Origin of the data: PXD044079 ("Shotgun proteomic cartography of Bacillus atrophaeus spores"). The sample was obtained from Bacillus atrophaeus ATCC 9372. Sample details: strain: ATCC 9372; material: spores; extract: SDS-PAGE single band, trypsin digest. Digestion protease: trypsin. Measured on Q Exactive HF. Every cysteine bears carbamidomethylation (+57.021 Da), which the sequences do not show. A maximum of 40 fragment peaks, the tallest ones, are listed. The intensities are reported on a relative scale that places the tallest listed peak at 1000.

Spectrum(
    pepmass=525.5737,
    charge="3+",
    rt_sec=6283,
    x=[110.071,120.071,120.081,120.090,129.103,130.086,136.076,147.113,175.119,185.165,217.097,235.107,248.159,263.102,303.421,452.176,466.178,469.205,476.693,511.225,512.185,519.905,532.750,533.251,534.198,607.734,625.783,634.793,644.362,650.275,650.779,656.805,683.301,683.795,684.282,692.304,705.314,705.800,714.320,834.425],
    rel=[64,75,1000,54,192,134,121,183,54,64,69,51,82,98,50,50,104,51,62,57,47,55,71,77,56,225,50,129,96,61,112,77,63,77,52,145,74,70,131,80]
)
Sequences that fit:
#1 FDFTPVGEPADLTK with a calcium ion in place of two protons (+37.947 Da); the site is not settled, probability 0.40
Measured neutral mass: 1573.699 Da
Matched peaks:
- 147.113: y1
- 248.159: y2
- 644.362: y6
- 532.750: y10(2+)
- 656.805: y12(2+)
- 714.320: y13(2+)
- 263.102: b2
- 511.225: b4
- 129.103: y1-H2O
- 130.086: y1-NH3
- 705.314: y13-H2O(2+)
- 705.800: y13-NH3(2+)
- 235.107: a2
- 120.081: immonium F
- 533.251: y10(2+) 13C